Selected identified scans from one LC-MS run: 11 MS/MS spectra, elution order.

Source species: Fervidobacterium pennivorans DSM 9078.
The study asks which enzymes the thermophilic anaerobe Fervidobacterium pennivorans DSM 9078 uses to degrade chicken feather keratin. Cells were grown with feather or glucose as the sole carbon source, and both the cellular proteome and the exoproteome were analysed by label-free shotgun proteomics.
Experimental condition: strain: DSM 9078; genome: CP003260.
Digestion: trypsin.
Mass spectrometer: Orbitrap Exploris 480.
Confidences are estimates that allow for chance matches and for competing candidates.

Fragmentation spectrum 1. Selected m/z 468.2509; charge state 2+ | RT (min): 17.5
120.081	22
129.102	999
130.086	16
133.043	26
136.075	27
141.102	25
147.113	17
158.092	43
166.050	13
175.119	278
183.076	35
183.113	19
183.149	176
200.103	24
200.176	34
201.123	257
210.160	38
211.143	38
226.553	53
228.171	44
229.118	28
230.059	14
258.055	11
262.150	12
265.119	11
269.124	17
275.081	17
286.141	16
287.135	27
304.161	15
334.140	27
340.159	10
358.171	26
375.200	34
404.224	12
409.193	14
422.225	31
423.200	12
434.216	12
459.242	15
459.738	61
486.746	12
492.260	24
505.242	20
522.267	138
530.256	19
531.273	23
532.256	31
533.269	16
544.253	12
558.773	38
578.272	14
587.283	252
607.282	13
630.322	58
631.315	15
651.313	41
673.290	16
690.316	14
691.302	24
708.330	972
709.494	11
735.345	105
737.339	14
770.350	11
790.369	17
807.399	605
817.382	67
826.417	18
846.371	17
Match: KVGEFAER (near certain)
Labelled peaks: y1+ 175.119, y2+ 304.161, y3+ 375.200, y4+ 522.267, y5+ 651.313, y6+ 708.330, y7+ 807.399, b2+ 228.171, y1-NH3+ 158.092, y2-NH3+ 287.135, y3-NH3+ 358.171, y4-NH3+ 505.242, y6-H2O+ 690.316, y6-NH3+ 691.302, y7-NH3+ 790.369, b2-H2O+ 210.160, b2-NH3+ 211.143, a2+ 200.176, parent-H2O++ 459.242, parent-NH3++ 459.738, int(VGE) 286.141, int(GEF) 334.140, imm(F) 120.081

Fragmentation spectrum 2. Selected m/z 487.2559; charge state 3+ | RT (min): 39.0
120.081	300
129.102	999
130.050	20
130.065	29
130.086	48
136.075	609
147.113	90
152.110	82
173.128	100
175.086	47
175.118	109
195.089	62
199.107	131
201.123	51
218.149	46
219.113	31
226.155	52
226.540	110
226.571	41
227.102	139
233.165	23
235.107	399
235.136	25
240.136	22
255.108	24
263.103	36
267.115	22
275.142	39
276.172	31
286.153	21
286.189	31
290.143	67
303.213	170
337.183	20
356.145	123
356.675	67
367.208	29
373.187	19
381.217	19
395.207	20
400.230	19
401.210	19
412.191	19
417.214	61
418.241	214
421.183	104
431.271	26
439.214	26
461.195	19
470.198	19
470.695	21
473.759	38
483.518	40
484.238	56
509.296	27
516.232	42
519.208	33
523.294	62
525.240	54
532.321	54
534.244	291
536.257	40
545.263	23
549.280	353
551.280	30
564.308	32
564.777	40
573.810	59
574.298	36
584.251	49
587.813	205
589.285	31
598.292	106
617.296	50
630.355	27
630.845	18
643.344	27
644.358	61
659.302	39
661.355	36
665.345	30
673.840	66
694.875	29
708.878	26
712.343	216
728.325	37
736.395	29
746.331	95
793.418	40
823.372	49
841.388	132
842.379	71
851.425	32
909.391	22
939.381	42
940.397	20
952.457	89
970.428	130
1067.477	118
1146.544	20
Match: ISIGHTDATFAQAK (very likely)
Labelled peaks: y1+ 147.113, y2+ 218.149, y5+ 564.308, y7+ 736.395, y8+ 851.425, y9+ 952.457, y10++ 545.263, y11+ 1146.544, y13++ 673.840, b2+ 201.123, y1-H2O+ 129.102, y1-NH3+ 130.086, y8-H2O++ 417.214, y10-H2O++ 536.257, y11-H2O++ 564.777, a2+ 173.128, imm(F) 120.081
Probably mixed in: DFKPEEYMDRK (3+, m/z 486.56): b2+ 263.103, y2+ 303.213, y3+ 418.241, y4+ 549.280, y5+ 712.343, b6+ 746.331, y6+ 841.388, b7+ 909.391, y7+ 970.428, y8+ 1067.477

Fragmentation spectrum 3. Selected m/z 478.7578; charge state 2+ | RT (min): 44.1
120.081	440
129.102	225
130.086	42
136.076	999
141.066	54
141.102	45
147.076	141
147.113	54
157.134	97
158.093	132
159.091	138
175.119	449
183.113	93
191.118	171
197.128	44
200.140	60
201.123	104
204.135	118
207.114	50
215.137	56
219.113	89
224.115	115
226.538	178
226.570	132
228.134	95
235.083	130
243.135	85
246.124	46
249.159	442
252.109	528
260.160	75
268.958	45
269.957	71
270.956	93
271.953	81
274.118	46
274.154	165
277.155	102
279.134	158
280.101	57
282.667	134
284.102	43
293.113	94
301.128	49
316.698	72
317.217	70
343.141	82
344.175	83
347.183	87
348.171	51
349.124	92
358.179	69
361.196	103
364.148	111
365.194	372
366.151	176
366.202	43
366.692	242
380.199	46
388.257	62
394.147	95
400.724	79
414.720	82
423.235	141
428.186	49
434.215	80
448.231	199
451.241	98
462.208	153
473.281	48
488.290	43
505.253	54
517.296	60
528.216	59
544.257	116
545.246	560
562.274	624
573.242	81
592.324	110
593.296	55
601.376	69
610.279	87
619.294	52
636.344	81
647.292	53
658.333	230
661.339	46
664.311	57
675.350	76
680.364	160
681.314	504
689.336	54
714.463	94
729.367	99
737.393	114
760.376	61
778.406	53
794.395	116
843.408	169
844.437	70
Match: IYYEALGK (near certain)
Labelled peaks: y1+ 147.113, y2+ 204.135, y3+ 317.217, y4+ 388.257, y5+ 517.296, y6+ 680.364, b2+ 277.155, y1-H2O+ 129.102, y1-NH3+ 130.086, a2+ 249.159, imm(Y) 136.076

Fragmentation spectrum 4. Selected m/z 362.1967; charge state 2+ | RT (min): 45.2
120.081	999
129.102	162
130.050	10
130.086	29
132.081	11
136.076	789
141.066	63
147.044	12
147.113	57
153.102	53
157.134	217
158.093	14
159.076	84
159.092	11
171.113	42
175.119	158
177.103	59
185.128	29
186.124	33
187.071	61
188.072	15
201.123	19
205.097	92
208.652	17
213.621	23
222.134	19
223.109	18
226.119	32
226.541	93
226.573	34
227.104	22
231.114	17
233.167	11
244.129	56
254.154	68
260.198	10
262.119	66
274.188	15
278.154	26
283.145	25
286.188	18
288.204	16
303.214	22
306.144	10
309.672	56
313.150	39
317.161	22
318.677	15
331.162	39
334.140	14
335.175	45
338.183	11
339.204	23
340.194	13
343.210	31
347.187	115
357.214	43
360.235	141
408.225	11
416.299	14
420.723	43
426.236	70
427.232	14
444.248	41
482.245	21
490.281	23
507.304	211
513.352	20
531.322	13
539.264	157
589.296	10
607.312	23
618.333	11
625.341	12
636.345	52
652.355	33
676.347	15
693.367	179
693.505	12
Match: ALGFGMK (near certain)
Labelled peaks: y1+ 147.113, y2+ 278.154, y3+ 335.175, y4+ 482.245, y5+ 539.264, y6+ 652.355, b2+ 185.128, y1-H2O+ 129.102, y1-NH3+ 130.086, a2+ 157.134, int(GFG) 262.119, imm(F) 120.081

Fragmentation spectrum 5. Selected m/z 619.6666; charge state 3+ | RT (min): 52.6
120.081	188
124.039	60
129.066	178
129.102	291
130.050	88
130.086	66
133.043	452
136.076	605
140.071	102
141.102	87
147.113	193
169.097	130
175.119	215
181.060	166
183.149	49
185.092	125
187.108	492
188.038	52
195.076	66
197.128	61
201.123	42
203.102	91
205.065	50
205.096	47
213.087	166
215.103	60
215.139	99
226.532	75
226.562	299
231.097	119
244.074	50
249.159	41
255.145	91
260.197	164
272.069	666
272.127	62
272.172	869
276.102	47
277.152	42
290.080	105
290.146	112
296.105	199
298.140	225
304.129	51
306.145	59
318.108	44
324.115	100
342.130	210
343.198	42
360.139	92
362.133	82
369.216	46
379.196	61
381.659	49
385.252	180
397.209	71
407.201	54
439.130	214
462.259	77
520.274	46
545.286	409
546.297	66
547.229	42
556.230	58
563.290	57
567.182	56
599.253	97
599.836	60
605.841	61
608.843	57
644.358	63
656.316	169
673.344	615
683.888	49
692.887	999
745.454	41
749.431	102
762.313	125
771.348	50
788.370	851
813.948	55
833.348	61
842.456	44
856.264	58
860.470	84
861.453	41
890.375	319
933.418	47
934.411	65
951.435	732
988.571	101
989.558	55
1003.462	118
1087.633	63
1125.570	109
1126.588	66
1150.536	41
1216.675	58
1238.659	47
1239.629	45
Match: ETEIPAEVKDKVEEIK (near certain)
Labelled peaks: y1+ 147.113, y2+ 260.197, y6+ 745.454, y7+ 860.470, y8+ 988.571, y9+ 1087.633, y10+ 1216.675, y10++ 608.843, y11++ 644.358, y12++ 692.887, y13++ 749.431, y14++ 813.948, b2+ 231.097, b3+ 360.139, y1-H2O+ 129.102, y1-NH3+ 130.086, y7-H2O+ 842.456, y10-H2O++ 599.836, y12-H2O++ 683.888, b2-H2O+ 213.087, b3-H2O+ 342.130, a2+ 203.102
Probably mixed in: DVGM(+15.99)DSSFIGAYGHDDR (3+, m/z 619.93): y1+ 175.119, b2+ 215.103, y2+ 290.146, y5+ 599.253, y6+ 762.313, y7+ 833.348, y8+ 890.375, y9+ 1003.462

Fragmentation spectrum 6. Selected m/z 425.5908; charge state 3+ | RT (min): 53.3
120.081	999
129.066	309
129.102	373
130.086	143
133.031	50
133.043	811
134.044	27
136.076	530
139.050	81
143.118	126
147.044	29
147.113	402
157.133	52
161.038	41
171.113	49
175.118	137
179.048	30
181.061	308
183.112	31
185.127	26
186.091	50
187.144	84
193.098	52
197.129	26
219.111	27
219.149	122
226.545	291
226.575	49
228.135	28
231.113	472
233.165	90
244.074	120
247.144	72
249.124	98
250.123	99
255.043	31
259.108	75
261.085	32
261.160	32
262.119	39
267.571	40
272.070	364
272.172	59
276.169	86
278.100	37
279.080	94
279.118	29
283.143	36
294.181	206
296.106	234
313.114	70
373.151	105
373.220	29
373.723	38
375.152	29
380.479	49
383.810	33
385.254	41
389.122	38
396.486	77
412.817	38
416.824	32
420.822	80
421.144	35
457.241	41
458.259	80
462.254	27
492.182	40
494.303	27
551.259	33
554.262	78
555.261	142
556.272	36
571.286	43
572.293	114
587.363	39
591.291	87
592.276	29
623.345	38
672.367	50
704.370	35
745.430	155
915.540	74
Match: VFIGIGTNLGKR (very likely)
Labelled peaks: y1+ 175.118, y5++ 294.181, y7+ 745.430, y7++ 373.220, b2+ 247.144, b6+ 587.363, b9+ 915.540, a2+ 219.149, imm(F) 120.081

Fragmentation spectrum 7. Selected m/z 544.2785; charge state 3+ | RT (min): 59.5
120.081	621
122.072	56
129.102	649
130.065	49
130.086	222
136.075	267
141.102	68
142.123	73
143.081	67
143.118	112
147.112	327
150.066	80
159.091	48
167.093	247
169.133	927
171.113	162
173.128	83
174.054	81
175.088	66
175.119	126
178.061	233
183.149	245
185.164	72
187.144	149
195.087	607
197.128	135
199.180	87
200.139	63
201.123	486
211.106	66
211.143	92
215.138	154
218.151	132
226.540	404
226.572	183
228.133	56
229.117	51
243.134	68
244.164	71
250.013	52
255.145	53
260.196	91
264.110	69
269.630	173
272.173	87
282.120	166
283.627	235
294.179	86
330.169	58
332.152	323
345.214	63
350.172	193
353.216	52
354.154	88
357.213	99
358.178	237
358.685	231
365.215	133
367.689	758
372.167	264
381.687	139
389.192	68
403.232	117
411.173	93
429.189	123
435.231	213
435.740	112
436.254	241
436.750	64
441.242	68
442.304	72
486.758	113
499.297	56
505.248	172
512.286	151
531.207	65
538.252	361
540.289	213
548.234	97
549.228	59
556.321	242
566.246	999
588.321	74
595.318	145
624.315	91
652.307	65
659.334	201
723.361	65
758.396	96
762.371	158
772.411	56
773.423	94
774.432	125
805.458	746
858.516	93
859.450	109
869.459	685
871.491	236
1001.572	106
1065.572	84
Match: GHSFHPVPIM(+15.99)FFAK (near certain)
Labelled peaks: y1+ 147.112, y2+ 218.151, y3+ 365.215, y4+ 512.286, y5+ 659.334, y5++ 330.169, y6+ 772.411, y7+ 869.459, y7++ 435.231, y9+ 1065.572, b2+ 195.087, b3+ 282.120, b4+ 429.189, b5+ 566.246, b5++ 283.627, b6++ 332.152, b7+ 762.371, b7++ 381.687, b9++ 486.758, y1-H2O+ 129.102, y1-NH3+ 130.086, y2-H2O+ 200.139, y2-NH3+ 201.123, y7-CH4SO+ 805.458, y7-CH4SO++ 403.232, b3-H2O+ 264.110, b4-H2O+ 411.173, b5-H2O+ 548.234, a2+ 167.093, a5+ 538.252, int(PVP) 294.179, int(HSF-H2O) 354.154, int(PIM(+15.99)) 358.178, int(HSF) 372.167, int(PIM(+15.99)F) 505.248, imm(F) 120.081

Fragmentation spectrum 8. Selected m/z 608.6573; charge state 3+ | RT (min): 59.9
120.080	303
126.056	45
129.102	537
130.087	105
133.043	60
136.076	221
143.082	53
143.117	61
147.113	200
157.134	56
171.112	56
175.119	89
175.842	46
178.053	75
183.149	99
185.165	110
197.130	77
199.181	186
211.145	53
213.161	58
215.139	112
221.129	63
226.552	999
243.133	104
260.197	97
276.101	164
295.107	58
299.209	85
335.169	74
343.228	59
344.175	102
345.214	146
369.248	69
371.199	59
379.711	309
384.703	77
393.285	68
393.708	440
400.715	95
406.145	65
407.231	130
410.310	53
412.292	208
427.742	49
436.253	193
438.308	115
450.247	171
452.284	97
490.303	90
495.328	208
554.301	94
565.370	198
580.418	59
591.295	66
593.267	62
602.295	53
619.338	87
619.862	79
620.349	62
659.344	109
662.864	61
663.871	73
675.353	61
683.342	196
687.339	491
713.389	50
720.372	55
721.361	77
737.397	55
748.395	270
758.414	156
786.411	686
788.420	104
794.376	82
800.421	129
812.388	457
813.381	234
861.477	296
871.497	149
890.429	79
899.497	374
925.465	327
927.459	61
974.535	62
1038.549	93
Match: KRGESEVIIEEFM(+15.99)IK (near certain)
Labelled peaks: y1+ 147.113, y2+ 260.197, y3+ 407.231, y4+ 554.301, y5+ 683.342, y6+ 812.388, y7+ 925.465, y8+ 1038.549, b6+ 687.339, b6++ 344.175, b7+ 786.411, b7++ 393.708, b8+ 899.497, b8++ 450.247, y1-H2O+ 129.102, y1-NH3+ 130.087, y4-CH4SO+ 490.303, y6-H2O+ 794.376, b6-H2O++ 335.169, b7-H2O++ 384.703, a6+ 659.344, a7+ 758.414, a8+ 871.497, imm(F) 120.080

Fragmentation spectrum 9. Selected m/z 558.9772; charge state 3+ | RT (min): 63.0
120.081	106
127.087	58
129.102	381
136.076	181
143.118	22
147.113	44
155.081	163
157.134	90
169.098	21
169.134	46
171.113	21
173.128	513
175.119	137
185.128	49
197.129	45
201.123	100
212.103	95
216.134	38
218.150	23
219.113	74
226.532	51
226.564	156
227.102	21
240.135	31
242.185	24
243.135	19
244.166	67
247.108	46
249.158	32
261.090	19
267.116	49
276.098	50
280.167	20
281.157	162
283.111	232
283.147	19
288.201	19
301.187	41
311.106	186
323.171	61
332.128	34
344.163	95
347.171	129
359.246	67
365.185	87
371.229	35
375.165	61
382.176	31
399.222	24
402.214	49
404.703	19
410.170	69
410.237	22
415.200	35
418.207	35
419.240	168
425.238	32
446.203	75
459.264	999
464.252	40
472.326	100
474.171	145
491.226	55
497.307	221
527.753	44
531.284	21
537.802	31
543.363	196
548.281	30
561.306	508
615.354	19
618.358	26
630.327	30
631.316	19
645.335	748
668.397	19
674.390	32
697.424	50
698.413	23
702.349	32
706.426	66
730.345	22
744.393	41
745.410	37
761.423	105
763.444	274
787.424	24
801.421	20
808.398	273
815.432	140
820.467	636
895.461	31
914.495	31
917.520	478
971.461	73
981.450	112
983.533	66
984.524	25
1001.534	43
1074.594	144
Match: IKEIMEAVSIPVM(+15.99)AK (very likely)
Labelled peaks: y1+ 147.113, y2+ 218.150, y3+ 365.185, y4+ 464.252, y5+ 561.306, y5++ 281.157, y6+ 674.390, y7+ 761.423, b2+ 242.185, b3+ 371.229, b5+ 615.354, b6+ 744.393, b7+ 815.432, b8+ 914.495, b9+ 1001.534, y1-H2O+ 129.102, y2-NH3+ 201.123, y3-CH4SO+ 301.187, y5-CH4SO+ 497.307, y5-CH4SO++ 249.158, y7-CH4SO+ 697.424
Probably mixed in: M(+15.99)YYPEPFR (2+, m/z 559.75): y1+ 175.119, b2+ 311.106, y3+ 419.240, b3+ 474.171, y4+ 548.281, y5+ 645.335, y6+ 808.398, y7+ 971.461

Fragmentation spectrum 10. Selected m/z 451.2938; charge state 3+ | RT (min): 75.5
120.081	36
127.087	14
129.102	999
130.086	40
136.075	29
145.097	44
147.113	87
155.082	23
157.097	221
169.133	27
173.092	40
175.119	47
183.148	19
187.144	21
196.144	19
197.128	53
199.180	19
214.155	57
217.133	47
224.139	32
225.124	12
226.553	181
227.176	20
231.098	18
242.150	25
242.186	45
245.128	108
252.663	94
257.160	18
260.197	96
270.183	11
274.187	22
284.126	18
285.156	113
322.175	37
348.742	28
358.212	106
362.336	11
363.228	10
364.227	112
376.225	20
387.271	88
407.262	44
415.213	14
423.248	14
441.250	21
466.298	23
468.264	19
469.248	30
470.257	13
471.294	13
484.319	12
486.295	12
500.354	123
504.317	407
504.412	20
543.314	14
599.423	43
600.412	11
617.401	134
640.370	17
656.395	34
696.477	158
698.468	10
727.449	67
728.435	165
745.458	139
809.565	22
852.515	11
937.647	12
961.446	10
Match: ATELKIPVLLVR (near certain)
Labelled peaks: y1+ 175.119, y2+ 274.187, y3+ 387.271, y4+ 500.354, y5+ 599.423, y6+ 696.477, y6++ 348.742, y7+ 809.565, y8+ 937.647, b2+ 173.092, b4+ 415.213, b5+ 543.314, b6+ 656.395, b8+ 852.515, y2-NH3+ 257.160, b2-H2O+ 155.082, b3-H2O+ 284.126, a2+ 145.097

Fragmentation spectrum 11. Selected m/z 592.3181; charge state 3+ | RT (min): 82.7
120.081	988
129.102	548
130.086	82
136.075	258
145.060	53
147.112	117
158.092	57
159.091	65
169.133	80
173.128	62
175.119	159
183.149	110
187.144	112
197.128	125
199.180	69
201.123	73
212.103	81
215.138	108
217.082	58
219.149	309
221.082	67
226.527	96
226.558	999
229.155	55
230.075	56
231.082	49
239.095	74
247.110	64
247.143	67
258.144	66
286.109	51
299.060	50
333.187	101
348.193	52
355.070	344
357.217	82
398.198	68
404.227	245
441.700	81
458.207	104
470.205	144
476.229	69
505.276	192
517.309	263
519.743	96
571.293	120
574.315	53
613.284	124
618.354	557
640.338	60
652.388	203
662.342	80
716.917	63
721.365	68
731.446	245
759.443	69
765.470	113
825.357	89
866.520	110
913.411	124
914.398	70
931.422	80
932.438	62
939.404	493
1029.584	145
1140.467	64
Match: NPM(+15.99)VISEGSLLTLASAR (near certain)
Labelled peaks: y1+ 175.119, y3+ 333.187, y4+ 404.227, y5+ 517.309, y6+ 618.354, y7+ 731.446, b2+ 212.103, b4+ 458.207, b5+ 571.293, b9+ 931.422, y1-NH3+ 158.092, y7-H2O++ 357.217, b9-H2O+ 913.411, b9-NH3+ 914.398, int(GSL) 258.144